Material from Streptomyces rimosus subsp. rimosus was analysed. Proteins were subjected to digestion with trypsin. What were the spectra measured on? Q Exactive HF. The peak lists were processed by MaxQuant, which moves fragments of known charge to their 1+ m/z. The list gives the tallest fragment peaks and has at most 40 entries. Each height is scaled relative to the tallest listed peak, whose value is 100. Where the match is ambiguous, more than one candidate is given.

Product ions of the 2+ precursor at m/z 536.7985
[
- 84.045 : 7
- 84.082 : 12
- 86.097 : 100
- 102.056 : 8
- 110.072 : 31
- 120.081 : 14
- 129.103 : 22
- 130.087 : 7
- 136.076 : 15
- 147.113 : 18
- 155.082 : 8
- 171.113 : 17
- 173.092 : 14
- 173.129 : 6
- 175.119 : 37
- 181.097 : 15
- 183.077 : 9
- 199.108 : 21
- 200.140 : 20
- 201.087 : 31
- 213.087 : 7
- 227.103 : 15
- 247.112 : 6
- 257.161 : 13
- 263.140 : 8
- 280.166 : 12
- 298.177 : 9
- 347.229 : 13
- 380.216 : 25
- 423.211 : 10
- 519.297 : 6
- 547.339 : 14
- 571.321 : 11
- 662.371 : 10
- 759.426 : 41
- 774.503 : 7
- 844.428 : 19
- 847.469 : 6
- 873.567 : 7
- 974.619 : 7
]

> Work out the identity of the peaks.
147.113: y1 +K, 347.229: y3 +SL, 662.371: y6 +DTV, 759.426: y7 +P, 380.216: y7^2, 201.087: b2 +EA, 129.103: y1-H2O, 130.087: y1-NH3, 183.077: b2-H2O, 102.056: a1, 173.092: a2, 213.087: internal PD, 84.045: imm E-H2O, 84.082: imm K-NH3, 86.097: imm L/I

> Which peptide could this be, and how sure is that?
EALPDTVSLK
Chance of being right: 0.99

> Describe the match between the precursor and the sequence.
Using the theoretical m/z of 536.7979, one obtains an error of +1.2 ppm.